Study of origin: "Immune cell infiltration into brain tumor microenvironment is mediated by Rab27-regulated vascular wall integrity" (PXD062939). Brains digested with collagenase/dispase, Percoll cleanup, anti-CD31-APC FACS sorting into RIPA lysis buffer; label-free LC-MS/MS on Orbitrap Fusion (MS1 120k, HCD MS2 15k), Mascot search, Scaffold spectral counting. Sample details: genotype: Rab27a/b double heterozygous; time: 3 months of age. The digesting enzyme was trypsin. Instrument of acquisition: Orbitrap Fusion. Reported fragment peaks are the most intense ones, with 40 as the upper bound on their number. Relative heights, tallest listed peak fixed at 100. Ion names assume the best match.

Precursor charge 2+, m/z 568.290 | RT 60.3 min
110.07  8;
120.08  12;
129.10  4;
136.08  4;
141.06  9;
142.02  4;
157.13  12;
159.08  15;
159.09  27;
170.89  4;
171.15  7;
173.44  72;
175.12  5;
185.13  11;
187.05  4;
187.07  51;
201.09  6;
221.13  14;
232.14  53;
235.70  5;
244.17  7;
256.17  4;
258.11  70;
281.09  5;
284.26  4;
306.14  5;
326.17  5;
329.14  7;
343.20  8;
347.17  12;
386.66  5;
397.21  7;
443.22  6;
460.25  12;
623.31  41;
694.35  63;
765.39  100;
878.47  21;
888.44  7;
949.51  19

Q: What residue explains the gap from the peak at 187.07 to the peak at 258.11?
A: Between the peaks lies a gap of 71.04, matching alanine (A), for which the residue mass is 71.04.

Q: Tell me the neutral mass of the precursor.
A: 1134.565 Da, i.e. (m/z − 1.00728) × 2.

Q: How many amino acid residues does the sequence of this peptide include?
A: It contains 11 residues.

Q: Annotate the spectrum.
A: y7+ 765.39, b3+ 258.11, y6+ 694.35, y2+ 232.14, b2+ 187.07, y5+ 623.31, y8+ 878.47, y9+ 949.51, a2+ 159.08, y4+ 460.25, y3+ 347.17, internal AL-CO 157.13, internal AL 185.13, internal EA 201.09, y4-NH3+ 443.22, internal AAY 306.14, y1+ 175.12, immonium Y 136.08, internal ALA 256.17

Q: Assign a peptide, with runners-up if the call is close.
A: GEALAAYLDGR
ID confidence: 99%

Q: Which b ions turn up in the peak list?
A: b2 and b3.